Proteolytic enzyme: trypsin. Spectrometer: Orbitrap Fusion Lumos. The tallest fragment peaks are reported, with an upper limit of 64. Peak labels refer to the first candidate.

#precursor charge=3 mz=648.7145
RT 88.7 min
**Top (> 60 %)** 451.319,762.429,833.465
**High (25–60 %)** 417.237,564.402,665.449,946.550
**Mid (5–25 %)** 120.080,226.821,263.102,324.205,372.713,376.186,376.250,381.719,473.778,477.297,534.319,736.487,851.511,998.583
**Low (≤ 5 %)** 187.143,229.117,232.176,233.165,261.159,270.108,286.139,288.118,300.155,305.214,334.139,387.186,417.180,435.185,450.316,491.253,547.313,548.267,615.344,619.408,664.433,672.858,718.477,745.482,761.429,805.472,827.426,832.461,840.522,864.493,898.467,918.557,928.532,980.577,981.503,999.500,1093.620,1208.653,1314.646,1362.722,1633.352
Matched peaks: 451.319 = y1 +K[+304.2071] | 564.402 = y2 +I | 665.449 = y3 +T | 736.487 = y4 +A | 851.511 = y5 +D | 998.583 = y6 +F | 376.250 = b1 +[+304.2071]-A | 477.297 = b2 +T | 534.319 = b3 +G | 762.429 = b5 +LD | 833.465 = b6 +A | 946.550 = b7 +L | 1093.620 = b8 +F | 1208.653 = b9 +D | 718.477 = y4-H2O | 980.577 = y6-H2O | 928.532 = b7-H2O | 1362.722 = b11-H2O | 805.472 = a6 | 918.557 = a7 | 229.117 = internal LD | 233.165 = internal LF-CO | 261.159 = internal LF | 263.102 = internal FD | 270.108 = internal DAT-H2O | 286.139 = internal GLD | 288.118 = internal DAT | 300.155 = internal LDA | 334.139 = internal FDA | 376.186 = internal LFD | 387.186 = internal TGLD | 435.185 = internal FDAT | 120.080 = F immonium | 305.214 = cleaved tag
Sequence: [+304.2071]-ATGLDALFDATIK[+304.2071] 0.65; alternatively [+304.2071]-ATGLDALFDATLK[+304.2071] 0.35
Leucine and isoleucine cannot be told apart here.